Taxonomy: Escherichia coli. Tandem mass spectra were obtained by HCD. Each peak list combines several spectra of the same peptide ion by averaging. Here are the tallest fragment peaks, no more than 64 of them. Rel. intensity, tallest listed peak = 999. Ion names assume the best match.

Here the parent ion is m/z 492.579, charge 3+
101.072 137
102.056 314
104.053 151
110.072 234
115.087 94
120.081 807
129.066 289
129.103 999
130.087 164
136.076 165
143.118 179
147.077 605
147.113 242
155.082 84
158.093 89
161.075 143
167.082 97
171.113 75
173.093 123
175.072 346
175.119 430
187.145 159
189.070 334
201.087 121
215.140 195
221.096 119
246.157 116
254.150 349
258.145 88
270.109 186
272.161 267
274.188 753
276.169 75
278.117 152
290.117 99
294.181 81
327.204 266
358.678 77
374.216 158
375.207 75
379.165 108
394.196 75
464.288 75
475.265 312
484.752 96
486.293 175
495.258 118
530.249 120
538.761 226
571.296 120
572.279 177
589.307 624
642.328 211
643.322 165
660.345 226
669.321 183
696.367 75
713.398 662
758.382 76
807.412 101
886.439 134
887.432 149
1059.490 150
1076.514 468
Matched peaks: 175.119 = y1 +R, 246.157 = y2 +A, 374.216 = y3 +Q, 475.265 = y4 +T, 589.307 = y5 +N, 660.345 = y6 +A, 807.412 = y7 +F, 1076.514 = y10 +PGD, 538.761 = y10 2+, 175.072 = b2 +SS, 669.321 = b7, 887.432 = b9 +FA, 158.093 = y1-NH3, 571.296 = y5-H2O, 572.279 = y5-NH3, 642.328 = y6-H2O, 643.322 = y6-NH3, 1059.490 = y10-NH3, 530.249 = y10-NH3 2+, 147.077 = a2, 155.082 = int. PG, 270.109 = int. PGD, 495.258 = int. PKPGD, 101.072 = Imm-Q, 120.081 = Imm-F
Likeliest peptide: SSPKPGDFANTQAR
ID confidence: very strong
Also possible: none
Modifications: none; Chemical formula: C62H98N20O22; Explained intensity: 44%; Bond coverage: 9 of 13